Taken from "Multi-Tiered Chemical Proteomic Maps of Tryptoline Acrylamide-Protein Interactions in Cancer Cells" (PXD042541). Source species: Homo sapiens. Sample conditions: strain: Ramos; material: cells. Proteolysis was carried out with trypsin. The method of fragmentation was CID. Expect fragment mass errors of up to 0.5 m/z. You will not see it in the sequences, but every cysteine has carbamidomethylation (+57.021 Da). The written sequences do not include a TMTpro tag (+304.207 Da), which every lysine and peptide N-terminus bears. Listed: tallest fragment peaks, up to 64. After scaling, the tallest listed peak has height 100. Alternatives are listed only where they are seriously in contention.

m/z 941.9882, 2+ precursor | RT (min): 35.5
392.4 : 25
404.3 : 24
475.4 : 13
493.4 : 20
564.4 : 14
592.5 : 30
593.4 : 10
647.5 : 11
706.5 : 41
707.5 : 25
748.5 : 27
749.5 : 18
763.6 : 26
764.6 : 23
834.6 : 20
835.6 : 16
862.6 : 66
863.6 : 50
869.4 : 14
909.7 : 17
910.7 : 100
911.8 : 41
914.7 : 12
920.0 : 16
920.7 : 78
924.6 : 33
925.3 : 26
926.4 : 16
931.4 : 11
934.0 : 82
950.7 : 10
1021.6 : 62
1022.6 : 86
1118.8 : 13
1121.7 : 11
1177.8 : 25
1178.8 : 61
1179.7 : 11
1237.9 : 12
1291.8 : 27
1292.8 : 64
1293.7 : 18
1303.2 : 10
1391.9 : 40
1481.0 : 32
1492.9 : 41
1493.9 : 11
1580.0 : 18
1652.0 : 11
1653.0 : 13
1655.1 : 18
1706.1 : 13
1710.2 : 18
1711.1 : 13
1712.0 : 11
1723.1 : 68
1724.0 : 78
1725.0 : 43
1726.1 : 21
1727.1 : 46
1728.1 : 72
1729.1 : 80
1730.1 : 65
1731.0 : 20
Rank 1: STVNGVSWTNETQR [firm]
Protein match: Nuclear receptor coactivator 3 (NCOA3, Q9Y6Q9); Position in protein: 176-189; Taxon: Homo sapiens; Measured neutral mass: 1881.962 Da; Order not shown by the fragments: S7-W8, N10-E11, T12-R14
Fragment annotation:
392.4 → b1
404.3 → y3
475.4 → b2-H2O
493.4 → b2
564.4 → a3
592.5 → b3
593.4 → b3+i
647.5 → y5
706.5 → b4
707.5 → b4+i
748.5 → y6
763.6 → b5
834.6 → a6
862.6 → b6
1021.6 → y8
1177.8 → y10
1291.8 → y11